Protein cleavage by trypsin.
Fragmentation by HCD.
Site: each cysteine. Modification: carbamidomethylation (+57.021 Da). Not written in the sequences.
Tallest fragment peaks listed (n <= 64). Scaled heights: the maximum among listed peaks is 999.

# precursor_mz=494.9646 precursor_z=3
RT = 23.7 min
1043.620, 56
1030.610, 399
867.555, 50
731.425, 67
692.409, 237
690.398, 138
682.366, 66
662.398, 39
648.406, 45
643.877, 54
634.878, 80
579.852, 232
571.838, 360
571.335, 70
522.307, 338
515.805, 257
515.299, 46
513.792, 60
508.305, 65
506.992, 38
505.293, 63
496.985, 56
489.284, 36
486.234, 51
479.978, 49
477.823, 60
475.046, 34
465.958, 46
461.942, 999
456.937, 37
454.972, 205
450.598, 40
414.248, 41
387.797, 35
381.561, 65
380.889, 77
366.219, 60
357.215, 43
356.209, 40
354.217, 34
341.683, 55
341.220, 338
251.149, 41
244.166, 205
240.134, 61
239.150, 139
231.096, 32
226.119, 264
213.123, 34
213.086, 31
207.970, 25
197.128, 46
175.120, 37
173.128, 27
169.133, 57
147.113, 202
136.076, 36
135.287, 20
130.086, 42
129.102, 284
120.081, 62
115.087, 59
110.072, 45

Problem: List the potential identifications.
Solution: VPQKPERPPLPPK
Assignment confidence: very high, 99%

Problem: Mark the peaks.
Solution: 129.102 y1-H2O | 130.086 y1-NH3 | 147.113 y1 | 169.133 a2 | 197.128 b2 | 244.166 y2 | 341.220 y3 | 461.942 y12+++ | 489.284 p-NH3+++ | 515.299 b9++ | 515.805 y9++ | 571.335 y10-NH3++ | 571.838 b10++ | 579.852 y10++ | 634.878 y11-H2O++ | 643.877 y11++ | 648.406 y6 | 690.398 internal PERPPL | 692.409 y12++ | 1030.610 y9